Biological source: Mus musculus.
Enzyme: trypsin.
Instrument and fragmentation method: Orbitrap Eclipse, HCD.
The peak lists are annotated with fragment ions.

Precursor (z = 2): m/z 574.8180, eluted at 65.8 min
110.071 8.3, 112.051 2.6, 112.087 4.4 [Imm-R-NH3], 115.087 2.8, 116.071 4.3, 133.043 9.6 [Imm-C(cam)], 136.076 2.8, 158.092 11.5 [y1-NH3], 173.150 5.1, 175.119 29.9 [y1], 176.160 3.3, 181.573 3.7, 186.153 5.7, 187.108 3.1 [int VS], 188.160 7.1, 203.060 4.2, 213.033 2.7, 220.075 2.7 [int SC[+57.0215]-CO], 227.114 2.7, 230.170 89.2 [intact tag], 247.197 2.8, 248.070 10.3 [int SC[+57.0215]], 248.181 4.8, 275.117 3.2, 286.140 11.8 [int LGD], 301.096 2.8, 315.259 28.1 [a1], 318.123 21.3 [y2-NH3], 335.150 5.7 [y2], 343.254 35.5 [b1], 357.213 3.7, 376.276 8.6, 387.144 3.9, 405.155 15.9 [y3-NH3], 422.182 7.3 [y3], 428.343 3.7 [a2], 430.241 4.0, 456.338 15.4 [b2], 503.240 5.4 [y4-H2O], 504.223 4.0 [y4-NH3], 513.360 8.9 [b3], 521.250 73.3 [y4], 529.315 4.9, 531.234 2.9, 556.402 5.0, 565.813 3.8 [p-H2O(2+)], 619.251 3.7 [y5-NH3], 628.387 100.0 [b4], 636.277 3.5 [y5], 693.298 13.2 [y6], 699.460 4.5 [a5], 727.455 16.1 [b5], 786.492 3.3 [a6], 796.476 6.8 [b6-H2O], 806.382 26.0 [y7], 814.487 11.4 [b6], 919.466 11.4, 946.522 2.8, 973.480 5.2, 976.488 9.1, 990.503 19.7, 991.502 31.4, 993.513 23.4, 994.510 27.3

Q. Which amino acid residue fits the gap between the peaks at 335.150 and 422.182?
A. A difference of 87.032 is observed; it matches serine (S), residue mass 87.032.

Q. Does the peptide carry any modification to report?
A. Yes, it is modified: a TMT 6/10/11-plex tag on the N-terminus and carbamidomethylation on C7.

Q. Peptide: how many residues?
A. Number of residues: 8.

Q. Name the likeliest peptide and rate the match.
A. [+229.1629]-LLGDVSC[+57.0215]R
Reliability: 99%

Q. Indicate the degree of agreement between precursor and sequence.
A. That is an error of -0.7 ppm, since the calculated m/z is 574.8184.

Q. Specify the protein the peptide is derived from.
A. G-protein coupled receptor 37-like 1 (Gpr37l1, Q99JG2), residues 197 to 204.

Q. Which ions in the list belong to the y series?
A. y1, y2, y3, y4, y5, y6 and y7.